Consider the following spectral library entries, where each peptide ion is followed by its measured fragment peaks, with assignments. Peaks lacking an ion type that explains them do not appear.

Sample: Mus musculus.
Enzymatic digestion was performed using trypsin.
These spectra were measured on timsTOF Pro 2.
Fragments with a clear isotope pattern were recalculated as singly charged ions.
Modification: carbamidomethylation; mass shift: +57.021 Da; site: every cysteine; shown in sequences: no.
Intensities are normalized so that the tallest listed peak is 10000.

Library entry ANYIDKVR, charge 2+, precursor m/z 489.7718
(274.187, 530) "y2"
(349.150, 704) "b3"
(397.232, 623) "y6++"
(402.281, 3159) "y3"
(445.242, 699) "y7-H2O++"
(500.277, 576) "y4-NH3"
(517.308, 7690) "y4"
(613.370, 594) "y5-NH3"
(630.391, 10000) "y5"
(776.425, 848) "y6-NH3"
(793.457, 8003) "y6"
(907.498, 1891) "y7"
(978.535, 8340) "p"
Reliability: 99%